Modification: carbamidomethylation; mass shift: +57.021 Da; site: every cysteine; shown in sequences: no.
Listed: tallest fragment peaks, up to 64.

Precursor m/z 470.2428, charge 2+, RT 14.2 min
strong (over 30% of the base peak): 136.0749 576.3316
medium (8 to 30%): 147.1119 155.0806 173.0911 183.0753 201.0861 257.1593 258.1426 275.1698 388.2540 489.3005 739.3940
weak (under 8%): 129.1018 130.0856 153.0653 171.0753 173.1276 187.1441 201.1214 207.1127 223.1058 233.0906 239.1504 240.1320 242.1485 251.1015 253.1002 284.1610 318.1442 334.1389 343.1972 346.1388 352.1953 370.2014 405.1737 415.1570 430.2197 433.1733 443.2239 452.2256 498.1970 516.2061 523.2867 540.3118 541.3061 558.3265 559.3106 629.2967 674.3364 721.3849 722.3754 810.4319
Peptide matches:
#1 EAYSTIQK: 99%
PTMs: none; Monoisotopic mass: 938.4709 Da; Precursor error: +0.1 ppm; Explained intensity: 81%; Cleavages seen: 7 of 7; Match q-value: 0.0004; Protein: Small Nuclear RNA (snRNA) Associated protein (sna-2, Q94050); Residues: 98-105; Species: Caenorhabditis elegans; Measured neutral mass: 938.471 Da; Residues the ladder does not order: none
What each peak is:
129.1018	y1-H2O
130.0856	y1-NH3
136.0749	Imm-Y
147.1119	y1
173.0911	a2
183.0753	b2-H2O
201.0861	b2
223.1058	YS-CO internal
233.0906	YS-H2O internal
242.1485	IQ internal
251.1015	YS internal
257.1593	y2-H2O
258.1426	y2-NH3
275.1698	y2
343.1972	TIQ internal
346.1388	b3-H2O
370.2014	y6++
388.2540	y3
433.1733	b4-H2O
489.3005	y4
558.3265	y5-H2O
559.3106	y5-NH3
576.3316	y5
721.3849	y6-H2O
739.3940	y6
810.4319	y7

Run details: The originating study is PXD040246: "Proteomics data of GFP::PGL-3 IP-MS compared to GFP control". The material is from Caenorhabditis elegans. Recorded for this sample: material: embryos; treatment: heat stress (26 °C); extract: GFP-Trap immunoprecipitation. Digest: trypsin. Acquisition: HCD on Orbitrap Exploris 480.